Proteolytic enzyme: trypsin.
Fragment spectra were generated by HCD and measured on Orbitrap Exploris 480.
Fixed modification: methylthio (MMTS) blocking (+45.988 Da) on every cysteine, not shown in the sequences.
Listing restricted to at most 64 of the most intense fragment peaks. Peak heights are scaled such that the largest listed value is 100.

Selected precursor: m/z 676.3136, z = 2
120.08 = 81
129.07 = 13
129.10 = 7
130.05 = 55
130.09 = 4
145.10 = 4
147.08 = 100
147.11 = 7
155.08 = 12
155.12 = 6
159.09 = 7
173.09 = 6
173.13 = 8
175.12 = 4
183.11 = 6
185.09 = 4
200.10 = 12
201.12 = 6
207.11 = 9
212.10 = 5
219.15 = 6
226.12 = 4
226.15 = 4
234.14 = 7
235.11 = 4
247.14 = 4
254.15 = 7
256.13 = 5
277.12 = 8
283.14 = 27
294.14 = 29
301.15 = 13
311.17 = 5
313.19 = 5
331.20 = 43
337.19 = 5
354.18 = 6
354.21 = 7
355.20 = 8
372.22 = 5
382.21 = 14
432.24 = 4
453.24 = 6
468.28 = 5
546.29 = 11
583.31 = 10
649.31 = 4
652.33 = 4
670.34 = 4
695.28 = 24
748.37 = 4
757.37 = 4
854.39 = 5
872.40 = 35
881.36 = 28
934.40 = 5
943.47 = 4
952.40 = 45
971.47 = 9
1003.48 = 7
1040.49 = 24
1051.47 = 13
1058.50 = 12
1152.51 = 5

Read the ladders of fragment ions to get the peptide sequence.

The 2+ precursor ion, m/z 676.3136, has neutral mass 1350.613 Da.

From a start of water plus a proton (19.018), the y ions read from the C-terminal end:
y1 147.11: +128.09 = K
y2 234.14: +87.03 = S
y3 331.20: +97.06 = P
y4 432.24: +101.04 = T
y 546.29: +114.05 = perhaps N, or G + G
y 695.28: +148.99 = C(+45.99)
y 881.36: +186.08 = W
y 952.40: +71.04 = A
y 1051.47: +99.07 = V
y 1152.51: +101.04 = T
From the last y ion up to MH+: 199.11 = a gap that fits A + Q (order open)

b fragments, read from the N-terminus, starting with one proton (1.007):
b 129.07: +128.06 = a gap that fits Q, or A + G (order open)
b 200.10: +71.03 = A
b 301.15: +101.05 = T

The steps fix <gap 128.06>ATVAWC<gap 114.05>TPSK, where a mass stands for residues that they leave open.

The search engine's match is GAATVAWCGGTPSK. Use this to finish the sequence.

Gap 128.06 -> GA (128.059)
Gap 114.05 -> GG (114.043)
Total: 1350.606 Da calculated, 1350.613 Da from the precursor.

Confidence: fairly high, 90%
Interpreted peaks:
m/z 129.07: b2
m/z 129.10: y1-H2O
m/z 130.09: y1-NH3
m/z 147.11: y1
m/z 159.09: immonium W
m/z 200.10: b3
m/z 234.14: y2
m/z 256.13: int(GTP)
m/z 283.14: b4-H2O
m/z 301.15: b4
m/z 313.19: y3-H2O
m/z 331.20: y3
m/z 382.21: b5-H2O
m/z 432.24: y4
m/z 453.24: b6-H2O
m/z 546.29: y6
m/z 695.28: y7
m/z 881.36: y8
m/z 952.40: y9
m/z 1051.47: y10
m/z 1152.51: y11